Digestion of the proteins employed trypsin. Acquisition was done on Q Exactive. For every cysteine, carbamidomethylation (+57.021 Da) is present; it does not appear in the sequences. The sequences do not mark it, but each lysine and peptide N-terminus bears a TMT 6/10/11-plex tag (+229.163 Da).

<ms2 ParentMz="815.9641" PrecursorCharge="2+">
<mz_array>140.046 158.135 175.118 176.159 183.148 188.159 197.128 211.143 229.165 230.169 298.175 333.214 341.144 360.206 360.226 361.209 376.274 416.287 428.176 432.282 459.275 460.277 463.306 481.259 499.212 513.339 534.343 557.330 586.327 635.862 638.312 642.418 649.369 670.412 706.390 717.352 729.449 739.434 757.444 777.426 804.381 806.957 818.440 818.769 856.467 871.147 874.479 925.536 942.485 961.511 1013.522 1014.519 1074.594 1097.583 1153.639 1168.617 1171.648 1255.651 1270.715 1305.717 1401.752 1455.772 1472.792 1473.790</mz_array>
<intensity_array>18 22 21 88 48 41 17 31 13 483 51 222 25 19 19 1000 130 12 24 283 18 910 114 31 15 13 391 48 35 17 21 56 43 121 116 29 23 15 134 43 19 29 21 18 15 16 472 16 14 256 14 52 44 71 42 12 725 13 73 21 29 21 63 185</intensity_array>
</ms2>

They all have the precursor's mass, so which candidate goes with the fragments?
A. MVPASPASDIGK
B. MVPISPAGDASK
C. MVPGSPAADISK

It's B: MVPISPAGDASK. Count the b and y ions that match: 10 for A, 23 for B and 12 for C.

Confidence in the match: firm
Assignments: 183.148: PI-CO internal, 197.128: VP internal, 211.143: PI internal, 230.169: tag ion, 298.175: PIS internal, 333.214: a1+, 341.144: PAGD internal, 361.209: b1+, 376.274: y1+, 432.282: a2+, 460.277: b2+, 463.306: y2+, 481.259: y8++, 499.212: PAGDAS internal, 534.343: y3+, 557.330: b3+, 586.327: y10++, 635.862: y11++, 642.418: a4+, 649.369: y4+, 670.412: b4+, 706.390: y5+, 729.449: a5+, 739.434: b5-H2O+, 757.444: b5+, 777.426: y6+, 806.957: precursor-H2O++, 856.467: y7-H2O+, 874.479: y7+, 925.536: b7+, 961.511: y8+, 1074.594: y9+, 1097.583: b9+, 1153.639: y10-H2O+, 1168.617: b10+, 1171.648: y10+, 1255.651: b11+, 1270.715: y11+